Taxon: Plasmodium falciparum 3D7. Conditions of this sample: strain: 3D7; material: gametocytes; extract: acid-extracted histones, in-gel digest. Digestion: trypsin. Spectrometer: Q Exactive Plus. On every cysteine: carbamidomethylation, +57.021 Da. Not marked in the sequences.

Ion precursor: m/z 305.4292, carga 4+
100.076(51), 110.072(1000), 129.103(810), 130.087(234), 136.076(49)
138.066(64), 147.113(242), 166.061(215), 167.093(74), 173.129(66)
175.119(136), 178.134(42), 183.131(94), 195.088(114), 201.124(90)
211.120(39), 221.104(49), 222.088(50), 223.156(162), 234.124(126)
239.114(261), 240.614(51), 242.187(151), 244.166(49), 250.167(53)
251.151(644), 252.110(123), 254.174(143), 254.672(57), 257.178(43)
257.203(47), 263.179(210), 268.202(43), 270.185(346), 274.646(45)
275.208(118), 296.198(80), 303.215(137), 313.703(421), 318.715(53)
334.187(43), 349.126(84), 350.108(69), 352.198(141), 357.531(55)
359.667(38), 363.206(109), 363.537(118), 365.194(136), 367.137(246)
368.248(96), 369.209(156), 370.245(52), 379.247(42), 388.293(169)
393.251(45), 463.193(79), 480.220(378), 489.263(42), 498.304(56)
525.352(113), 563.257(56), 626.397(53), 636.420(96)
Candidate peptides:
1. IHNDLTHLKK, 99%
Modifications: none
Elemental formula: C54H91N17O15
Precursor mass error: -0.3 ppm
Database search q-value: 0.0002
Protein match: CX3CL1-binding protein 1 (CBP1, Q8I2D9)
Position in protein: 141-150
Protein's organism: Plasmodium falciparum
Labelled peaks: 110.072 is imm(H), 129.103 is y1-H2O, 130.087 is y1-NH3, 147.113 is y1, 211.120 is internal-TH-CO, 221.104 is internal-TH-H2O, 223.156 is a2, 239.114 is internal-TH, 240.614 is b4²⁺, 242.187 is internal-LK, 251.151 is b2, 252.110 is internal-HN, 263.179 is y4²⁺, 275.208 is y2, 313.703 is y5²⁺, 334.187 is internal-LTH-H2O, 352.198 is internal-LTH, 365.194 is b3, 367.137 is internal-HND, 369.209 is y9³⁺, 370.245 is y6²⁺, 379.247 is internal-HLK, 388.293 is y3, 463.193 is b4-NH3, 480.220 is b4, 525.352 is y4, 626.397 is y5